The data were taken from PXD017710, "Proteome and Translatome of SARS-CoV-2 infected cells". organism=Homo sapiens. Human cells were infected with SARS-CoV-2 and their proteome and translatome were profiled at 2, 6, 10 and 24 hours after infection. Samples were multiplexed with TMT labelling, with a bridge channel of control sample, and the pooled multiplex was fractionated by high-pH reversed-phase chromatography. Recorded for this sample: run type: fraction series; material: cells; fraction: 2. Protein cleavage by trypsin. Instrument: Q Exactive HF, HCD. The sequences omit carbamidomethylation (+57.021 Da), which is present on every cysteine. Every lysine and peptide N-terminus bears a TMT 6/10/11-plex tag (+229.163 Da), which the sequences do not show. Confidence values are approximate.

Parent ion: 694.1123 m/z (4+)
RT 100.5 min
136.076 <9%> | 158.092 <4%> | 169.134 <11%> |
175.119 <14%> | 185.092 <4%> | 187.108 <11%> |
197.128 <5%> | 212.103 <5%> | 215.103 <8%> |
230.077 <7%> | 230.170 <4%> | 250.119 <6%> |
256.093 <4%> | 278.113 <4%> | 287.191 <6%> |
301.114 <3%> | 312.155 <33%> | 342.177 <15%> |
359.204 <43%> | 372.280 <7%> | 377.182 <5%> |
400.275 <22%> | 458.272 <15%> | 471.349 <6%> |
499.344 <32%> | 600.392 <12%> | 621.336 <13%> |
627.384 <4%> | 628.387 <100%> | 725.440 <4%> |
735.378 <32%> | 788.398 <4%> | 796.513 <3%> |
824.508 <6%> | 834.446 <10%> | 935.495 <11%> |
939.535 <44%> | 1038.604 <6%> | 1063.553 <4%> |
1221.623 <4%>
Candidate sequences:
1. GLVEPVDVVDNADGTQTVNYVPSR 0.99
PTMs: only the fixed ones
Formula: C117[13C]4H194N31[15N]O42
Theoretical neutral mass: 2772.4133 Da
Intensity explained: 97%
Bond coverage: 17 of 23
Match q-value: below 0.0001
Protein match: Filamin-A (FLNA, P21333)
Position in protein: 1492-1515
Species: Homo sapiens
Observed mass: 2772.420 Da
Labelled peaks:
- b4, 628.387
- b7, 939.535
- y3, 359.204
- internal PVD, 312.155
- b3, 499.344
- y6, 735.378
- b2, 400.275
- y4, 458.272
- y3-NH3, 342.177
- y1, 175.119
- y5, 621.336
- a4, 600.392
- internal VD-CO, 187.108
- internal PV-CO, 169.134
- y8, 935.495
- y7, 834.446
- Imm-Y, 136.076
- internal VD, 215.103
- internal DN, 230.077
- a2, 372.280
- b6, 824.508
- b8, 1038.604
- internal NY-CO, 250.119
- a3, 471.349
- b1, 287.191
- internal VNY, 377.182
- internal PV, 197.128
- b5, 725.440
- y9, 1063.553
- tag ion, 230.170
- internal NY, 278.113
- y1-NH3, 158.092
- internal PS, 185.092
- y11, 1221.623
- a6, 796.513
- internal DNA, 301.114